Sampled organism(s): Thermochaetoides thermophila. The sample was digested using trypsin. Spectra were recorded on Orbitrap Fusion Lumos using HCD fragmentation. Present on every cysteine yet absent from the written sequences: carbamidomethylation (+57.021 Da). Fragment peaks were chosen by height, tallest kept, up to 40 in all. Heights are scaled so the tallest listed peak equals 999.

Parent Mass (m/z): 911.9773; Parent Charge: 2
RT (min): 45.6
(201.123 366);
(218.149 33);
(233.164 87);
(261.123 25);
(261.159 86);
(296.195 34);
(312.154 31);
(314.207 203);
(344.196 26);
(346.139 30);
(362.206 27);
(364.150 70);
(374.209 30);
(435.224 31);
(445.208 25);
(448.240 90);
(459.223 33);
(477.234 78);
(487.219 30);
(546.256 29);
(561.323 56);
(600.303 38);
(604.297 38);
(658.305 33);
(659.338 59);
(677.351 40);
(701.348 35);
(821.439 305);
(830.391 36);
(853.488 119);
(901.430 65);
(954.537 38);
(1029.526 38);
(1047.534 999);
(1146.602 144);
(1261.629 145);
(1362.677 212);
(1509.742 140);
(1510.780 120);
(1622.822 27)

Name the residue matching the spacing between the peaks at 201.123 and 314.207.
The residue mass of leucine or isoleucine (L/I) is 113.084, which matches the gap of 113.084.

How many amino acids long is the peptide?
Residue count: 16.

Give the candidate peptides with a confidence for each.
TVLFTDVPEPYLTEAK
Assignment confidence: 99%
Also possible: none in contention

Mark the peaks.
201.123,b2
218.149,y2
233.164,internal-LF-CO
261.123,internal-PY
261.159,internal-LF
296.195,b3-H2O
312.154,internal-DVP
314.207,b3
344.196,internal-LFT-H2O
346.139,internal-FTD-H2O
362.206,internal-LFT
364.150,internal-FTD
374.209,internal-PYL
448.240,y4
477.234,internal-LFTD
487.219,internal-PEPY
561.323,y5
600.303,internal-PEPYL
604.297,internal-PYLTE
659.338,b6-H2O
677.351,b6
701.348,internal-PEPYLT
821.439,y7
1029.526,y9-H2O
1047.534,y9
1146.602,y10
1261.629,y11
1362.677,y12
1509.742,y13
1622.822,y14

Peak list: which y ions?
y2, y4, y5, y7, y9, y10, y11, y12, y13 and y14.

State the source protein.
Putative phosphate metabolism protein (CTHT_0037950, G0S887, Chaetomium thermophilum), residues 191 to 206.